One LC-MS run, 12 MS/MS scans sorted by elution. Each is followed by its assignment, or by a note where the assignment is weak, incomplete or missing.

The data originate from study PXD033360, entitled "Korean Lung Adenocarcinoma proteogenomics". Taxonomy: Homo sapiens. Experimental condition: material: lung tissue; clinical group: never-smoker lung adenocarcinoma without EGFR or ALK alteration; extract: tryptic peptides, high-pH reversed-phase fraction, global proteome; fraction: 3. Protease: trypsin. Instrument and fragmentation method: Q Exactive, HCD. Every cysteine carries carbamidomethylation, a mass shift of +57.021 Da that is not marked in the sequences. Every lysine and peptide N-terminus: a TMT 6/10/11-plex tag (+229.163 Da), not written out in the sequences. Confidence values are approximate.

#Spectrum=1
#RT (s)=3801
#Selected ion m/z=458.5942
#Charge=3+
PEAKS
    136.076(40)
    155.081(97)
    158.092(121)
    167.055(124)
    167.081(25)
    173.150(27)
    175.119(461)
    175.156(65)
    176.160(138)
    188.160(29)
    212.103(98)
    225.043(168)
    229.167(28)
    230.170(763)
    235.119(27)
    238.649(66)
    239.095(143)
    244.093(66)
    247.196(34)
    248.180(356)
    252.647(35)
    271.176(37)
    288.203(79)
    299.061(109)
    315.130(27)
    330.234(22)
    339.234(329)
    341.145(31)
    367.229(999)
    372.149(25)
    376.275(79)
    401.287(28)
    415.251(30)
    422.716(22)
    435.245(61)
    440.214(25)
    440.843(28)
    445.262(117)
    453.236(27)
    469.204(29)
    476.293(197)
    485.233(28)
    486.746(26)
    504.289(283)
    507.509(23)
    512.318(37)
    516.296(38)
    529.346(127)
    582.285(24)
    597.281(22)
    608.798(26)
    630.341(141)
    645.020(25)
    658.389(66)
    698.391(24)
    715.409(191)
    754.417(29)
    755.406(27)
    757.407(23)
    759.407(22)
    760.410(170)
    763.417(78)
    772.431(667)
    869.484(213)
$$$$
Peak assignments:
  367.229 b1
  230.170 intact tag
  772.431 y7
  175.119 y1
  339.234 a1
  504.289 b2
  869.484 y8
  476.293 a2
  715.409 y6
  529.346 y4
  158.092 y1-NH3
  212.103 internal-PGG
  155.081 internal-PG
  288.203 y2
  244.093 internal-GGE
  658.389 y5
  435.245 y8^2
  271.176 y2-NH3
  512.318 y4-NH3
  252.647 b2^2
  341.145 internal-PGGE
  469.204 internal-PGGEQ
  754.417 y7-H2O
  401.287 y3
  315.130 internal-GEQ
  235.119 internal-HP
  755.406 y7-NH3
  486.746 b7^2
  372.149 internal-GGEQ
  582.285 internal-PGGEQL
  422.716 b6^2
Top candidate: HHPGGEQLLR with an M+1 precursor, 99%
Formula: C57[13C]4H98N19[15N]O16 | Theoretical neutral mass: 1371.7574 Da | Bond coverage: 9 of 9 | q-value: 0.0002 | Protein match: Fatty acid 2-hydroxylase (FA2H, Q7L5A8) | Protein positions: 42-51 | Species: Homo sapiens | Stretches of unproven order: none

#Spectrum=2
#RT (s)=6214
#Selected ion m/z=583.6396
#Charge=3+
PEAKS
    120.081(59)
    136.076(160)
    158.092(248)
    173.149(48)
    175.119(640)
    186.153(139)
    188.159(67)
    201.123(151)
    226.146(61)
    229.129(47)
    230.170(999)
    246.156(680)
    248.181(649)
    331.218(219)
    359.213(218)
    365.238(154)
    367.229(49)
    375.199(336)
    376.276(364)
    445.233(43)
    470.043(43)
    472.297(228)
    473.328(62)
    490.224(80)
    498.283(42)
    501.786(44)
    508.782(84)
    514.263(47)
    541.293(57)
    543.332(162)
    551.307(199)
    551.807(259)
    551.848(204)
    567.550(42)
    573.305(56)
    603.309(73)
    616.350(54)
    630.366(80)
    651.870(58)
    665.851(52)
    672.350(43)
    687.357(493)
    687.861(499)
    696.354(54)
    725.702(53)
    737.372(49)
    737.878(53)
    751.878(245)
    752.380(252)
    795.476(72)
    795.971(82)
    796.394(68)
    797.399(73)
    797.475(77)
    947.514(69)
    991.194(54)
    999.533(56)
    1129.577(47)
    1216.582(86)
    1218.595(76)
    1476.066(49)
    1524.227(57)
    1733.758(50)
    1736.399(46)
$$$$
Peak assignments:
  230.170 intact tag
  246.156 y2
  175.119 y1
  687.861 b10^2+i
  687.357 b10^2
  375.199 y3
  752.380 b11^2+i
  158.092 y1-NH3
  751.878 b11^2
  472.297 b2
  331.218 a1
  359.213 b1
  543.332 b3
  508.782 b7^2
  630.366 b4
  490.224 y4
  603.309 y5
  573.305 b8^2
  999.533 b7-NH3
  514.263 internal-RELD
  229.129 y2-NH3
Top candidate: ELASTERELDEAR with an M+1 precursor, 99%
Formula: C69[13C]4H123N20[15N]O28 | Theoretical neutral mass: 1746.8951 Da | Bond coverage: 10 of 12 | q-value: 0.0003 | Protein match: LIX1-like protein (LIX1L, Q8IVB5) | Protein positions: 294-306 | Species: Homo sapiens | Stretches of unproven order: T5-R7

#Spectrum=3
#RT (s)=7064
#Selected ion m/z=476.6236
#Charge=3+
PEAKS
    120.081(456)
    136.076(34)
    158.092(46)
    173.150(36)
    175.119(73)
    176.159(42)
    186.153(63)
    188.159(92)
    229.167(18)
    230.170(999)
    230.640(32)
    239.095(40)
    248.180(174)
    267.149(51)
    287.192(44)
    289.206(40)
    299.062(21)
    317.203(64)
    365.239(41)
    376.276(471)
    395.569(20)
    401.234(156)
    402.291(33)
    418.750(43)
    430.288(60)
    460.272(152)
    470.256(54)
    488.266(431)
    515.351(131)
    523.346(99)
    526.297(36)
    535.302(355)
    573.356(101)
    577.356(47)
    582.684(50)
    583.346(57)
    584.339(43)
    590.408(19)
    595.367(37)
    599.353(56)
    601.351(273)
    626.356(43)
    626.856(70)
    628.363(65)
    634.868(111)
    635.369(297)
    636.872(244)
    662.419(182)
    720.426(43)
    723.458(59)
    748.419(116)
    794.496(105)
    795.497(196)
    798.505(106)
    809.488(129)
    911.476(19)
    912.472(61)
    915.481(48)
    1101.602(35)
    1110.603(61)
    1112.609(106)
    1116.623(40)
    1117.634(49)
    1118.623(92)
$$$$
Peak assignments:
  230.170 intact tag
  376.276 y1
  120.081 F immonium
  488.266 b3
  601.351 b4
  662.419 y3-NH3
  401.234 b2
  460.272 a3
  515.351 y2-NH3
  809.488 y4-NH3
  748.419 b5
  573.356 a4
  583.346 b4-H2O
  470.256 b3-H2O
  287.192 b1
  720.426 a5
  526.297 b7^2
Top candidate: GNSLFFRK with an M+1 precursor, 99%
Formula: C61[13C]8H109N15[15N]2O15 | Theoretical neutral mass: 1425.8498 Da | Bond coverage: 6 of 7 | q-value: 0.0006 | Protein match: Mitochondrial carrier homolog 2 (MTCH2, Q9Y6C9) | Protein positions: 281-288 | Species: Homo sapiens | Stretches of unproven order: F6-R7

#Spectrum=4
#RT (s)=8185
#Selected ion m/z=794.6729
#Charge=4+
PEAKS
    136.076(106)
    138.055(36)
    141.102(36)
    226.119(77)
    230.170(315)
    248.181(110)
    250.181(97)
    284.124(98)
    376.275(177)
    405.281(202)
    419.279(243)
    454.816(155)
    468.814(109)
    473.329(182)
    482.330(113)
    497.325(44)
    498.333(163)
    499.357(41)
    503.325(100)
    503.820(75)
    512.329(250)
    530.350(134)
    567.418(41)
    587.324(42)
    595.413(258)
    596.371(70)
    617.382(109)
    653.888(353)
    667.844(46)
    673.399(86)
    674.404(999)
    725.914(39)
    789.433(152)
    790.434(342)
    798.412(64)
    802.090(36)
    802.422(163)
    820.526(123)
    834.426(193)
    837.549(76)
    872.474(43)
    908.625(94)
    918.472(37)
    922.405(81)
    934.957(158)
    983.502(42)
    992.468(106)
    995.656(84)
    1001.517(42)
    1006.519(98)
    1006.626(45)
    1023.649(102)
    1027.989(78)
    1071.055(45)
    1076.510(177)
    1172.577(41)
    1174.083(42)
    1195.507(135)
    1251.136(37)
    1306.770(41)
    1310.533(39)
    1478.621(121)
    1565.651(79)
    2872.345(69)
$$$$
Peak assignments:
  674.404 y5
  653.888 b10^2
  790.434 b13^2
  230.170 intact tag
  595.413 b3-NH3
  512.329 b7^2
  419.279 b5^2
  834.426 b20^3
  473.329 y2
  376.275 y1
  1076.510 y18^2
  934.957 y15^2
  789.433 y6
  530.350 y3
  820.526 b5-NH3
  482.330 b2-NH3
  617.382 y4
  468.814 b6^2
  992.468 y16^2
  136.076 Y immonium
  1023.649 b7
  503.325 b7-H2O^2
  284.124 internal-PAD
  250.181 b2^2
  995.656 a7
  1027.989 y17^2
  226.119 internal-PQ
  837.549 b5
  503.820 b7-NH3^2
  596.371 b9^2
  798.412 y12^2
  1071.055 b17-NH3^2
  1006.626 b7-NH3
  1001.517 b16^2
  587.324 y9^2
  499.357 b2
  1306.770 b10
  725.914 b12^2
  1251.136 b20^2
  918.472 y7
Top candidate: LRLPQVSPADSGEYVCRVEN[+0.9840]GSGPK with an M+1 precursor, 90%
Formula: C131[13C]8H226N36[15N]2O44S | Theoretical neutral mass: 3173.6545 Da | Bond coverage: 17 of 24 | Protein match: Basement membrane-specific heparan sulfate proteoglycan core protein (HSPG2, P98160) | Protein positions: 2102-2126 | Species: Homo sapiens | Stretches of unproven order: L1-R2, L3-Q5, S11-G12, Y14-C16, R17-V18

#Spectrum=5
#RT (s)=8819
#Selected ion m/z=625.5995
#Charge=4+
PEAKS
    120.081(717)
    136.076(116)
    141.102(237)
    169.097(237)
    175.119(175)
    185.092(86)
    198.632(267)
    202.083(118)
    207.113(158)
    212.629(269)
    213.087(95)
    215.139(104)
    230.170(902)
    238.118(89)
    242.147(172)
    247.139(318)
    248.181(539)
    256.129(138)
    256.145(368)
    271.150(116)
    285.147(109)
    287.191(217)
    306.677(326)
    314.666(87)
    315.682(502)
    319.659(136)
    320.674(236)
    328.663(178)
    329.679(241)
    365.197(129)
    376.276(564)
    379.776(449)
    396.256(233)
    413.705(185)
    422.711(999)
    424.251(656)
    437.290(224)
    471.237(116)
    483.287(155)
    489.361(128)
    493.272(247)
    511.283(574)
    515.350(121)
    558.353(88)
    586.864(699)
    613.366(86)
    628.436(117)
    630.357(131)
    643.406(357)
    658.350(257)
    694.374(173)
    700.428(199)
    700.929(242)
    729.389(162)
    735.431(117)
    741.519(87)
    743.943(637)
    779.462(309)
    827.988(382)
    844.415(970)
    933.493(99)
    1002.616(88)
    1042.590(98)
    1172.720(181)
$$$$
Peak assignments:
  422.711 b6^2
  844.415 b6
  230.170 intact tag
  120.081 F immonium
  586.864 y8^2
  424.251 b2
  743.943 y11^2
  511.283 b3
  376.276 y1
  379.776 y4^2
  827.988 y13^2
  256.145 b3^2
  643.406 y9^2
  247.139 b3-H2O^2
  779.462 y12^2
  212.629 b2^2
  658.350 b4
  493.272 b3-H2O
  700.929 y10^2+i
  329.679 b4^2
  141.102 internal-PA-CO
  169.097 internal-PA
  320.674 b4-H2O^2
  396.256 a2
  437.290 y5^2
  287.191 b1
  700.428 y10^2
  413.705 b6-H2O^2
  1172.720 y8
  729.389 b5
  483.287 a3
  256.129 internal-PAS
  630.357 a4
  365.197 b5^2
  515.350 y2-NH3
  202.083 internal-SN
  628.436 y3-NH3
  735.431 y11-NH3^2
  471.237 b7^2
  213.087 internal-DP
  238.118 internal-PAS-H2O
  558.353 y7^2
  1002.616 y6
  741.519 y4-NH3
  185.092 internal-DP-CO
Top candidate: GHSFADPASNLGLEDIIRK with an M+1 precursor, 99%
Formula: C105[13C]8H182N28[15N]2O33 | Theoretical neutral mass: 2497.3695 Da | Bond coverage: 16 of 18 | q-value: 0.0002 | Protein match: Nuclear receptor corepressor 1 (NCOR1, O75376) | Protein positions: 2251-2269 | Species: Homo sapiens | Stretches of unproven order: I16-R18

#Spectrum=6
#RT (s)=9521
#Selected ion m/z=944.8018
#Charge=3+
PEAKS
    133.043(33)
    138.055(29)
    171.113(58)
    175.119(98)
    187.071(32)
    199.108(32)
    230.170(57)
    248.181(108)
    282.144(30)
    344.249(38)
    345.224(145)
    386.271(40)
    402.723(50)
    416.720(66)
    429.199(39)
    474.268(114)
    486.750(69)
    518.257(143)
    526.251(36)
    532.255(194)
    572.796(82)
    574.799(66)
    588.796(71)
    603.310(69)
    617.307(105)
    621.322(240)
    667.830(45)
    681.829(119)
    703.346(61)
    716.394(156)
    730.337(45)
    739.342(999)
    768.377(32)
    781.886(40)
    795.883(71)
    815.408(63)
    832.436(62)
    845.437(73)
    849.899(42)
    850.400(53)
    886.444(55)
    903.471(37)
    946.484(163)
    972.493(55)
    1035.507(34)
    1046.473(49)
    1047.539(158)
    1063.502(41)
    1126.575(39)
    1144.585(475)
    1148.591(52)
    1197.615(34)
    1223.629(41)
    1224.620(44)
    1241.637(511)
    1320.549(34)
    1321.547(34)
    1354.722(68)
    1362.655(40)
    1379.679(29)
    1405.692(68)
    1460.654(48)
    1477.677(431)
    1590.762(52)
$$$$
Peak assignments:
  739.342 b10^2
  1241.637 y11
  1144.585 y10
  1477.677 b10
  621.322 y11^2
  532.255 b6^2
  946.484 y8
  1047.539 y9
  716.394 y6
  345.224 y3
  681.829 b9^2
  474.268 y4
  617.307 b8^2
  175.119 y1
  572.796 y10^2
  845.437 y7
  795.883 b11^2
  588.796 b7^2
  603.310 y5
  1354.722 y12
  416.720 b4^2
  815.408 b4-NH3
  832.436 b4
  171.113 internal-LG
  230.170 intact tag
  886.444 b5-NH3
  1590.762 b11
  1046.473 b6-NH3
  1460.654 b10-NH3
  730.337 b10-H2O^2
  1224.620 y11-NH3
  1223.629 y11-H2O
  1063.502 b6
  1362.655 b9
  386.271 b1
  1126.575 y10-H2O
  429.199 internal-PTTE
  903.471 b5
  526.251 internal-PPTTE
  1035.507 a6
  133.043 C(cam) immonium
  187.071 internal-GE
  199.108 internal-PT
Top candidate: RWMEACLGEDLPPTTELEEGLR with an M+1 precursor, 99%
Formula: C119[13C]4H196N31[15N]O40S2 | Theoretical neutral mass: 2830.3833 Da | Bond coverage: 18 of 21 | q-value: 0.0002 | Protein match: Ras GTPase-activating-like protein IQGAP1 (IQGAP1, P46940) | Protein positions: 52-73 | Species: Homo sapiens | Stretches of unproven order: W2-E4, G20-L21

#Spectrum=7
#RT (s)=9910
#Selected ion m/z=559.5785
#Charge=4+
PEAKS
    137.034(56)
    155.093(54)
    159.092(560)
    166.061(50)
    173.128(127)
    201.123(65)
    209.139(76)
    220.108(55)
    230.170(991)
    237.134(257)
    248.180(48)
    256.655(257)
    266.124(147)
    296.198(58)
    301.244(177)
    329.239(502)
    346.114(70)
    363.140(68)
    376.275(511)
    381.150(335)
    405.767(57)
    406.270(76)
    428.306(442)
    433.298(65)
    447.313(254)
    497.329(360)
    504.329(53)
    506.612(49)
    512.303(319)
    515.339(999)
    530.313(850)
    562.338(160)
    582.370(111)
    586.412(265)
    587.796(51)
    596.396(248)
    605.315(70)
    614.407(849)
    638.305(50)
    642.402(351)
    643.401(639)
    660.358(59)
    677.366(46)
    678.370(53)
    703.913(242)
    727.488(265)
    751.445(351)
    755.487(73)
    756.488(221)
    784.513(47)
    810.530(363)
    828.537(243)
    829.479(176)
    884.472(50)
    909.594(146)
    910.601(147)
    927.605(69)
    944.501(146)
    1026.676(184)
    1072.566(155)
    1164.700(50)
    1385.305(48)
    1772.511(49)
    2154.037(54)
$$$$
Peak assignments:
  515.339 b3
  230.170 intact tag
  530.313 y3
  614.407 b4
  643.401 y4
  159.092 W immonium
  376.275 y1
  329.239 b1
  428.306 b2
  810.530 b6-H2O
  497.329 b3-H2O
  381.150 internal-HQD
  512.303 y3-H2O
  586.412 a4
  727.488 b5
  237.134 internal-VH
  596.396 b4-H2O
  828.537 b6
  703.913 b11^2
  1026.676 b8
  301.244 a1
  829.479 y5
  1072.566 y7
  266.124 internal-HQ
  910.601 b7-H2O+i
  909.594 b7-H2O
  944.501 y6
  173.128 internal-TV-CO
  582.370 b9^2
  209.139 internal-VH-CO
  605.315 y8^2
  927.605 b7
  201.123 internal-TV
  433.298 y2
Top candidate: VVSVLTVVHQDWLN[-17.0265]GK, 75%

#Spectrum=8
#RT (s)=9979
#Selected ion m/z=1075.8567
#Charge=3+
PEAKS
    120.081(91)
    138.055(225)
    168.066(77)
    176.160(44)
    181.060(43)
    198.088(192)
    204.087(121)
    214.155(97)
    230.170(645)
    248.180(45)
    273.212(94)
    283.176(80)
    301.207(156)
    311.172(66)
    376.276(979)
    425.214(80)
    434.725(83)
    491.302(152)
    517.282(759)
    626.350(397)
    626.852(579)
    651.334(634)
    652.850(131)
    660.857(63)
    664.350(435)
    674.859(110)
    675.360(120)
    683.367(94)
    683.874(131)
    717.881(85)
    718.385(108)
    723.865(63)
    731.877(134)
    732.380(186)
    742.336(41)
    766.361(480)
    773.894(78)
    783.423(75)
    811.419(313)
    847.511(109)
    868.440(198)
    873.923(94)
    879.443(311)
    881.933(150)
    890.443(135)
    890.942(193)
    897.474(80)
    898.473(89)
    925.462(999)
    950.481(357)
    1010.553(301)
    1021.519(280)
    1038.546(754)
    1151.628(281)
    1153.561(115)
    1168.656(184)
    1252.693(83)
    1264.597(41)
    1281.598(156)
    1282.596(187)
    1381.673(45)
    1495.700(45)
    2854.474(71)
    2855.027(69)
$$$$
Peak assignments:
  925.462 b7
  376.276 y1
  517.282 b3
  1038.546 b8
  230.170 intact tag
  651.334 y3
  766.361 y4
  664.350 b4
  950.481 y6
  811.419 b5
  879.443 y5
  1010.553 a8
  1151.628 b9
  1021.519 y7
  868.440 b6
  1282.596 y9+i
  1281.598 y9
  301.207 b1
  491.302 y2
  273.212 a1
  120.081 F immonium
  783.423 a5
  1495.700 y11
Top candidate: ATDFFGGILM[+15.9949]NNTTDVEMAAIDCDK with an M+2 precursor, 95%
Formula: C132[13C]8H221N31[15N]2O47S3 | Theoretical neutral mass: 3222.5289 Da | Bond coverage: 17 of 24 | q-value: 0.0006 | Protein match: Protein transport protein Sec24D (SEC24D, O94855) | Protein positions: 701-725 | Species: Homo sapiens | Stretches of unproven order: T2-D3, M10-T14, D15-V16, E17-M18

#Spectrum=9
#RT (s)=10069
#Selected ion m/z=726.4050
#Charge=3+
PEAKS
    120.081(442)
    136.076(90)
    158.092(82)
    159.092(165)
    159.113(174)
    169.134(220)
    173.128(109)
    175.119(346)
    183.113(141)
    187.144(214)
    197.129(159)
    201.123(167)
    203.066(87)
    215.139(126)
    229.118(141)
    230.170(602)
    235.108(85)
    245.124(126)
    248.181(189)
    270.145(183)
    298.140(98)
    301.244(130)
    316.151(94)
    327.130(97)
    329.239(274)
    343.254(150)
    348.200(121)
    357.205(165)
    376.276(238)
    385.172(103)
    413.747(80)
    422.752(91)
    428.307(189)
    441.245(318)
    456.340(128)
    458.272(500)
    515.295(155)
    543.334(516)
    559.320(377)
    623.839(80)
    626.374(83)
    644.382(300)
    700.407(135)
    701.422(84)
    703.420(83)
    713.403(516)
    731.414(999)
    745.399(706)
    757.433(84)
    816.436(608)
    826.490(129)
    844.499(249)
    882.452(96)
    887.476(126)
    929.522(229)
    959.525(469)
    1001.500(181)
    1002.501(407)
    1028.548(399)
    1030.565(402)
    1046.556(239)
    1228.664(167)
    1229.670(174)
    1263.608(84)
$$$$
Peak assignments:
  731.414 b5
  745.399 y6
  816.436 y7
  230.170 intact tag
  543.334 b3
  713.403 b5-H2O
  458.272 y4
  959.525 b7
  1030.565 y9
  1028.548 b8-H2O
  559.320 y5
  175.119 y1
  441.245 y4-NH3
  644.382 b4
  329.239 b1
  844.499 b6
  1046.556 b8
  929.522 y8
  169.134 internal-PV-CO
  187.144 internal-TL-CO
  428.307 b2
  1229.670 b10-H2O+i
  201.123 internal-SI
  1228.664 b10-H2O
  159.092 W immonium
  197.129 internal-PV
  229.118 internal-ID
  183.113 internal-SI-H2O
  301.244 a1
  826.490 b6-H2O
  245.124 y2-NH3
  215.139 internal-TL
  173.128 internal-SI-CO
  298.140 internal-VDT-H2O
  316.151 internal-VDT
  203.066 internal-DS
  626.374 b4-H2O
  703.420 a5
  158.092 y1-NH3
Top candidate: VVDTSIDSVTLAWTPVSR with an M+2 precursor, 99%
Formula: C94[13C]4H160N23[15N]O31 | Theoretical neutral mass: 2174.1786 Da | Bond coverage: 15 of 17 | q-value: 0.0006 | Protein match: Collagen alpha-1(VII) chain (COL7A1, Q02388) | Protein positions: 964-981 | Species: Homo sapiens | Stretches of unproven order: P15-S17

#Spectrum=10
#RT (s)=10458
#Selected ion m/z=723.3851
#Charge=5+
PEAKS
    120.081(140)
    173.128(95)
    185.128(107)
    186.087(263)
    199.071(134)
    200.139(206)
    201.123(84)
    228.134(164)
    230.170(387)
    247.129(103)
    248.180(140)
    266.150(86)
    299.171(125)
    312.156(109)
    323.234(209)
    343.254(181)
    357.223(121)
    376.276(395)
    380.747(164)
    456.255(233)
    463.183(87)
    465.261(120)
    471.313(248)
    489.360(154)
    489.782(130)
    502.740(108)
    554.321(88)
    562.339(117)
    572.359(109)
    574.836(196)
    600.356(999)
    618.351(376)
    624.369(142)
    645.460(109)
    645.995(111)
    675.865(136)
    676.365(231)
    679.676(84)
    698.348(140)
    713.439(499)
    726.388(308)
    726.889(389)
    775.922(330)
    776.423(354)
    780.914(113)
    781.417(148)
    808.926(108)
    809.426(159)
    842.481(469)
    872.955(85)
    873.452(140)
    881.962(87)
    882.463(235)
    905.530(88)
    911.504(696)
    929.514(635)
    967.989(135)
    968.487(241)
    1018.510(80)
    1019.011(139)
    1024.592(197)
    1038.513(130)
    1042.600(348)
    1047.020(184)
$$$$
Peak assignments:
  600.356 b3
  911.504 b6-H2O
  929.514 b6
  713.439 b4
  842.481 b5
  376.276 y1
  726.889 y10^2+i
  230.170 intact tag
  618.351 y8^2
  776.423 y11^2+i
  1042.600 b7
  775.922 y11^2
  726.388 y10^2
  186.087 internal-AN
  471.313 b2
  676.365 y9^2+i
  323.234 y3^2
  200.139 internal-NL-CO
  1024.592 b7-H2O
  343.254 b1
  380.747 y4^2
  228.134 internal-NL
  489.360 y2
  120.081 F immonium
  675.865 y9^2
  299.171 internal-IAN
  572.359 a3
  645.460 y3
  185.128 internal-IA
  173.128 internal-SL-CO
  554.321 y7^2
  463.183 internal-M[+15.9949]VTD
  201.123 internal-SL
Top candidate: LQELESLIANLGTGDEM[+15.9949]VTDQAFEDRLK with an M+3 precursor, 95%
Formula: C150[13C]8H259N37[15N]2O54S | Theoretical neutral mass: 3608.8649 Da | Bond coverage: 16 of 27 | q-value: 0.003 | Protein match: Laminin subunit gamma-1 (LAMC1, P11047) | Protein positions: 1049-1076 | Species: Homo sapiens | Stretches of unproven order: I8-M17, A22-E24

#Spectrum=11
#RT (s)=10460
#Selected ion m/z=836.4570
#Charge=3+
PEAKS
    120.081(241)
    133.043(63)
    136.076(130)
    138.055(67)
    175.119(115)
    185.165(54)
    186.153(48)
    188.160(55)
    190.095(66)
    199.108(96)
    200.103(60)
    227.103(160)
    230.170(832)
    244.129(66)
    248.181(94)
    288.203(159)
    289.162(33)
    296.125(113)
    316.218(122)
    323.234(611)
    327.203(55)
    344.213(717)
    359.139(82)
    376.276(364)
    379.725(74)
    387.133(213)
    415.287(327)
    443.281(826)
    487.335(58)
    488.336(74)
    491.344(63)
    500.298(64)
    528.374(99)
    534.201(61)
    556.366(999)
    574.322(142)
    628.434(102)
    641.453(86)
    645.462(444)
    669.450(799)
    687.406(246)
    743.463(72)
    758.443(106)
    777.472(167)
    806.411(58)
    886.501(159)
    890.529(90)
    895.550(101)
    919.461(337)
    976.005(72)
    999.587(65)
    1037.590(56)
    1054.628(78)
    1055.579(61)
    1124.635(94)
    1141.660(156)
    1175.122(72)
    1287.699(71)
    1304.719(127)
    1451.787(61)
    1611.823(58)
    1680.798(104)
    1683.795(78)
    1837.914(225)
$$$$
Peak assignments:
  556.366 b3
  230.170 intact tag
  443.281 b2
  669.450 b4
  344.213 b1
  323.234 y3^2
  645.462 y3
  376.276 y1
  919.461 y12^2
  415.287 a2
  120.081 F immonium
  1837.914 y12
  387.133 internal-PEC
  227.103 internal-PE
  1141.660 y7
  136.076 Y immonium
  1304.719 y8
  316.218 a1
  628.434 y3-NH3
  895.550 b6
  528.374 a3
  199.108 internal-PE-CO
  1124.635 y7-NH3
  890.529 y5-NH3
  641.453 a4
  1054.628 y6
  743.463 y4-NH3
  976.005 y13^2
  1287.699 y8-NH3
  133.043 C(cam) immonium
  1451.787 y9
  1055.579 b7
  534.201 internal-PECF
  806.411 y10^2
  1611.823 y10
  1037.590 y6-NH3
Top candidate: NVLLPECFYSFFDLRK with an M+1 precursor, 99%
Formula: C113[13C]8H182N24[15N]2O29S | Theoretical neutral mass: 2505.3496 Da | Bond coverage: 11 of 15 | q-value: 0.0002 | Protein match: Epithelial splicing regulatory protein 1 (ESRP1, Q6NXG1) | Protein positions: 126-141 | Species: Homo sapiens | Stretches of unproven order: P5-E6, F11-D13, L14-R15

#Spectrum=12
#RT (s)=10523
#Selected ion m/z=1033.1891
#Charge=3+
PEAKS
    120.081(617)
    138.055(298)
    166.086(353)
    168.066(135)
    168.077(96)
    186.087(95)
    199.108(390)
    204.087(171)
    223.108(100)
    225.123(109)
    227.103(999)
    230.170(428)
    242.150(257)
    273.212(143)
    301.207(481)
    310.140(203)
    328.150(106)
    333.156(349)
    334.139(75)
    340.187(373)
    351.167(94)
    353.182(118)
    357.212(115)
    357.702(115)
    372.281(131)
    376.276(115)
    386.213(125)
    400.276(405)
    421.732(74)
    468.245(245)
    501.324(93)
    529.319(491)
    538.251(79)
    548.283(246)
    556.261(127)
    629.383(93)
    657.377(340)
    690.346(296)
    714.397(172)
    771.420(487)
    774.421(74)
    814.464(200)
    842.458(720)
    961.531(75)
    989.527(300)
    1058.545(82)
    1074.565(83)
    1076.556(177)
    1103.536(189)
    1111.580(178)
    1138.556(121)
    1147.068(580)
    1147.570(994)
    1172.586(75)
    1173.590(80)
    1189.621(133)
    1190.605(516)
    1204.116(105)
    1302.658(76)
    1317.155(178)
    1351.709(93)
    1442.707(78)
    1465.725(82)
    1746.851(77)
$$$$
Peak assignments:
  227.103 internal-PE
  1147.570 b19^2+i
  842.458 b7
  120.081 F immonium
  1147.068 b19^2
  1190.605 b10
  529.319 b3
  771.420 b6
  301.207 b1
  230.170 intact tag
  400.276 b2
  199.108 internal-PE-CO
  340.187 internal-IPE
  166.086 y1
  333.156 y3-H2O
  657.377 b4
  989.527 b8
  690.346 y6
  242.150 internal-LQ
  548.283 internal-DLYR
  468.245 internal-PELQ
  310.140 internal-PET-H2O
  814.464 a7
  1076.556 b9
  714.397 b5
  273.212 a1
  372.281 a2
  556.261 internal-PETLD
  1138.556 b19-NH3^2
  328.150 internal-PET
  223.108 y2
  186.087 internal-QG
  351.167 y3
  501.324 a3
  629.383 a4
  1074.565 y9
  1058.545 b9-H2O
  1465.725 y12
  1173.590 b10-H2O+i
  334.139 y3-NH3
  1172.586 b10-H2O
  961.531 a8
Top candidate: AVEQGGAFSNPETLDLYRDIPELQGF with an M+2 precursor, 99%
Formula: C136[13C]4H212N33[15N]O45 | Theoretical neutral mass: 3094.5450 Da | Bond coverage: 17 of 25 | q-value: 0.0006 | Protein match: Acetoacetyl-CoA synthetase (AACS, Q86V21) | Protein positions: 647-672 | Species: Homo sapiens | Stretches of unproven order: P11-L14, D15-Y17, R18-D19, P21-L23